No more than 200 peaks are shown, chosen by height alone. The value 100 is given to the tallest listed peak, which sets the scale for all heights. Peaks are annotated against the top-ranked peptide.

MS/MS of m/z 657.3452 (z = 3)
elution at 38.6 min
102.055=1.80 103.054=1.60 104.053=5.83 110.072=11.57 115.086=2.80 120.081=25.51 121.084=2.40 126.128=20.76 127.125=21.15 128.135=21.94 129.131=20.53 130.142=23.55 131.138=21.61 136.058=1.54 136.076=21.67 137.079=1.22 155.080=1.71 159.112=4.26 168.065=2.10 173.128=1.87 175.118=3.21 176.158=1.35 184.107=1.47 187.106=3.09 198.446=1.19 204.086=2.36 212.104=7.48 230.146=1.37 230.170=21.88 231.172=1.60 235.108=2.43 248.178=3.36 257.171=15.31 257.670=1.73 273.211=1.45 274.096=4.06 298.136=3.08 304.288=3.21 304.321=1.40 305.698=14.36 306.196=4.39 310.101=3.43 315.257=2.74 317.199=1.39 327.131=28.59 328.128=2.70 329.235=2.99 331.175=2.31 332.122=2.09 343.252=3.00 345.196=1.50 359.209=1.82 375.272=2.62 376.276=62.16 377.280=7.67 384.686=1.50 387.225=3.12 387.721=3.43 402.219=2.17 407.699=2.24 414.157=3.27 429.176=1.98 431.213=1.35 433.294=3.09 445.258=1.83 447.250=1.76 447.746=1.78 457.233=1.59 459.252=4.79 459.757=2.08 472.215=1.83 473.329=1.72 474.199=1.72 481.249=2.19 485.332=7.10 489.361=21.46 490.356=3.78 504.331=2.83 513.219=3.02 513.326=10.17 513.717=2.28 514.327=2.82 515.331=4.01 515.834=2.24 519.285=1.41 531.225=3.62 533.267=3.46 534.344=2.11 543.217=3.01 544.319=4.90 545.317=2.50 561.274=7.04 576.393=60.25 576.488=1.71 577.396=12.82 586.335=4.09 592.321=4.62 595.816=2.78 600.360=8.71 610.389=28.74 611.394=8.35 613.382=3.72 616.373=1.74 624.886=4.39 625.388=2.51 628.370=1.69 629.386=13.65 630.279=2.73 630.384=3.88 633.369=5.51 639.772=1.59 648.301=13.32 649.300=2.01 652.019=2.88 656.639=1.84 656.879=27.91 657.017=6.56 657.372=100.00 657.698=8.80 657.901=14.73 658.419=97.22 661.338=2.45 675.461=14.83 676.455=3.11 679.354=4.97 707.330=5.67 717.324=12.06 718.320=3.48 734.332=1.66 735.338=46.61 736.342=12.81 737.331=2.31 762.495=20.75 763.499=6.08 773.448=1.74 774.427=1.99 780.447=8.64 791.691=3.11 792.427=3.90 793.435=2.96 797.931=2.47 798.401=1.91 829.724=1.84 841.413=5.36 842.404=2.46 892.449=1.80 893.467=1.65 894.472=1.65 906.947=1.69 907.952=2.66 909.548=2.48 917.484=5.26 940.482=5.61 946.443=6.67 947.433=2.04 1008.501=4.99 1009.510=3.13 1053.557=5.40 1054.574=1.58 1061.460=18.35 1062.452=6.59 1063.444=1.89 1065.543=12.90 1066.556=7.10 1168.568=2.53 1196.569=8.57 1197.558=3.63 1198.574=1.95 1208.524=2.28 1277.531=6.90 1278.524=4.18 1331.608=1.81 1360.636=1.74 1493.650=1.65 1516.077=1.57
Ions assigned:
102.055: immonium E
120.081: immonium F
121.084: immonium F+i
126.128: reporter
127.125: reporter
128.135: reporter
129.131: reporter
130.142: reporter
131.138: reporter
159.112: int. SV-CO
184.107: int. PN-CO
187.106: int. SV
212.104: int. PN
230.170: intact tag
231.172: intact tag+i
235.108: int. FS
317.199: a1
327.131: int. PND
345.196: b1
376.276: y1
377.280: y1+i
387.225: int. SVSL
474.199: int. PNDF
489.361: y2
561.274: b3
576.393: y3
577.396: y3+i
648.301: b4
649.300: b4+i
675.461: y4
717.324: b5-H2O
735.338: b5
736.342: b5+i
762.495: y5
763.499: y5+i
1061.460: b8
1208.524: b9
Interpretation: (tmt)-DSESSPNDFSVSLK(tmt)
Probability correct: 99%
Lower-ranked matches: nothing close
Precursor mass error: +4.7 ppm
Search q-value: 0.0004
Protein: Cytoplasmic protein (Nck1, A0A9K3Y859)
Residues: 309-322
Protein's organism: Rattus norvegicus

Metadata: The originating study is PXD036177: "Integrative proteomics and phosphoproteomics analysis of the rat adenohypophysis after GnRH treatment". The specimen is from Rattus norvegicus. Sample conditions: material: adenohypophysis; multiplexed conditions: negative control and GnRH (gonadorelin) treated. Digestion protease: trypsin. Instrument = Q Exactive HF; fragmentation = HCD.